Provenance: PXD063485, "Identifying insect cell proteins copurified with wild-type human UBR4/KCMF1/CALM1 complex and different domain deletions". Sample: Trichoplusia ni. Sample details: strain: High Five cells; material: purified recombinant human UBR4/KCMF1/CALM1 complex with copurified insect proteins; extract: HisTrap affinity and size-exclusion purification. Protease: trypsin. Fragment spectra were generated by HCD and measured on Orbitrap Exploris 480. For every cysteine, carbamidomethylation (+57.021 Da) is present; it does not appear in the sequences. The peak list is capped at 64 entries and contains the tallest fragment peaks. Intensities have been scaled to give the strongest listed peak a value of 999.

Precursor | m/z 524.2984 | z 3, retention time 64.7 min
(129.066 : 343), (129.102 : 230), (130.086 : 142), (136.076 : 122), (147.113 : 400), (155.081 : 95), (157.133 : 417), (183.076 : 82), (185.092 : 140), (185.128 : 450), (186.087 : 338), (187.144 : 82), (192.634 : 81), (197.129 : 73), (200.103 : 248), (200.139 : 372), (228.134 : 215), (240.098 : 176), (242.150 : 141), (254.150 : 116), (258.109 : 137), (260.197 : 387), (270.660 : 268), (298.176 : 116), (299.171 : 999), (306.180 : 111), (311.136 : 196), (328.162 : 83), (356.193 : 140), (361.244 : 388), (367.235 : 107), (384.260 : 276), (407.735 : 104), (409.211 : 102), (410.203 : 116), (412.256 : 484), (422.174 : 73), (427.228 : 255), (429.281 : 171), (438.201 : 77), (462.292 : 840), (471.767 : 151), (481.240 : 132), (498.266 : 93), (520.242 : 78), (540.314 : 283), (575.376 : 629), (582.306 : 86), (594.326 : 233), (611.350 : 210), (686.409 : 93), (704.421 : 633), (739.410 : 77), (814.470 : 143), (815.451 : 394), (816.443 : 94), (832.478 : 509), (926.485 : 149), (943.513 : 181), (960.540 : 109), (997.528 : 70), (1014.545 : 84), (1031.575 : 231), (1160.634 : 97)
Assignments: y1+ +K = 147.113, y2+ +L = 260.197, y3+ +T = 361.244, y4+ +T = 462.292, y5+ +I = 575.376, y6+ +E = 704.421, y7+ +Q = 832.478, y8+ +Q = 960.540, y9+ +A = 1031.575, b2+ +IA = 185.128, b3+ +N = 299.171, b4+ +I = 412.256, b5+ +Q = 540.314, b6+ +A = 611.350, b7+ +Q = 739.410, y1-H2O+ = 129.102, y1-NH3+ = 130.086, y6-H2O+ = 686.409, y7-H2O+ = 814.470, y7-NH3+ = 815.451, y7-H2O++ = 407.735, y8-NH3+ = 943.513, y8-H2O++ = 471.767, y9-NH3+ = 1014.545, b6-NH3+ = 594.326, a2+ = 157.133, a4+ = 384.260, AN internal = 186.087, QA internal = 200.103, NI-CO internal = 200.139, NI internal = 228.134, QE-H2O internal = 240.098, IQ internal = 242.150, QE internal = 258.109, QAQ internal = 328.162, NIQ internal = 356.193, ANIQ internal = 427.228
Best candidate: IANIQAQQEITTLK, probability 0.99
PTMs: none | Theoretical neutral mass: 1569.8726 Da | Error: +0.5 ppm | Bonds covered: 12 of 13 | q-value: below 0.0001 | Protein: Dynactin subunit 1 (LOC113492373, A0A7E5VBP3) | Measured neutral mass: 1569.873 Da | Order taken from the database: I1-A2